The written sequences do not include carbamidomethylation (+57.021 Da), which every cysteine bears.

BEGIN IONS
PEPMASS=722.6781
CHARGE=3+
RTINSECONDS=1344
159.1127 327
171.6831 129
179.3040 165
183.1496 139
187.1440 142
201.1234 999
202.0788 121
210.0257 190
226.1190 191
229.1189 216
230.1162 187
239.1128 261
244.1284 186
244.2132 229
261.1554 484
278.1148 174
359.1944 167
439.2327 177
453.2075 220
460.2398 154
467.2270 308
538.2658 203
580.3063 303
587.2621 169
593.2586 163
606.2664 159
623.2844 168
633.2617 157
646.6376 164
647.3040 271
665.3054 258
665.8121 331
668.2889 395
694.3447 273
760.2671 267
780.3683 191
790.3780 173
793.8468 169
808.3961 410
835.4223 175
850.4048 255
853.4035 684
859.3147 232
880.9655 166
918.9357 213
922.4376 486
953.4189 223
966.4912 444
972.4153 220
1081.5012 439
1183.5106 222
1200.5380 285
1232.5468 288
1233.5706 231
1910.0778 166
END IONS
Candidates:
  DITHINNNYDIGKDEYNK, 0.99
Modifications: none
Chemical formula: C93H140N26O34
Monoisotopic mass: 2165.0025 Da
Precursor mass error: +4.6 ppm
Explained intensity: 58%
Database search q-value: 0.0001
Neutral mass: 2165.012 Da
Order not shown by the fragments: D1-I2, G12-K13, D14-Y16, N17-K18
Fragment ions: 261.1554 y2, 668.2889 y5, 853.4035 y7, 966.4912 y8, 1081.5012 y9, 793.8468 y13^2, 850.4048 y14^2, 918.9357 y15^2, 646.6376 y16^3, 229.1189 b2, 467.2270 b4, 580.3063 b5, 694.3447 b6, 808.3961 b7, 922.4376 b8, 1200.5380 b10, 953.4189 b16^2, 244.1284 y2-17, 790.3780 b7-18, 453.2075 b8-17^2, 1183.5106 b10-17, 201.1234 a2, 439.2327 a4, 239.1128 internal-TH, 278.1148 internal-NY

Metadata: Conditions of this sample: organism: Plasmodium falciparum; strain: NF54; extract: streptavidin pull-down of biotinylated proteins; method: nanoLC-MS/MS Orbitrap Exploris 480 DDA positive mode. Proteins were digested with trypsin. Fragmentation mode: HCD.